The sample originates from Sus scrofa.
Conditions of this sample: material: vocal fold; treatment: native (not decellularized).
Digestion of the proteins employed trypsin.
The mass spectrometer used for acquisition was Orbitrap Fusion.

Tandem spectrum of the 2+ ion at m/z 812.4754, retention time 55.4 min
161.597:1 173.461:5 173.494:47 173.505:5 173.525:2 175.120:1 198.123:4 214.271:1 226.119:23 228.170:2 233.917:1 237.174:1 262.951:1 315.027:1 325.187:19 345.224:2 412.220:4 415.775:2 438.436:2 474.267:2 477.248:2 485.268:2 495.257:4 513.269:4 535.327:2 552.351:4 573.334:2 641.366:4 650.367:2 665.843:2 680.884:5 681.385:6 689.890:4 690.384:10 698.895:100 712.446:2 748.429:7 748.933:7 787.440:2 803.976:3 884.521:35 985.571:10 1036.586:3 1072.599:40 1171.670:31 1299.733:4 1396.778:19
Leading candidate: KVPQVSTPTLVEVAR (99%)
Modifications: none | Formula: C72H126N20O22 | Bond coverage: 11 of 14 | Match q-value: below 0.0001 | Neutral mass: 1622.936 Da
Annotation: 175.120 is y1, 345.224 is y3, 474.267 is y4, 573.334 is y5, 884.521 is y8, 985.571 is y9, 1072.599 is y10, 1171.670 is y11, 1299.733 is y12, 650.367 is y12++, 1396.778 is y13, 698.895 is y13++, 748.429 is y14++, 228.170 is b2, 552.351 is b5, 641.366 is y12-H2O++, 690.384 is y13-NH3++, 535.327 is b5-NH3, 681.385 is b13-NH3++, 198.123 is int PQ-CO, 226.119 is int PQ, 325.187 is int VPQ, 412.220 is int PQVS, 513.269 is int PQVST, 748.933 is y14++ isotope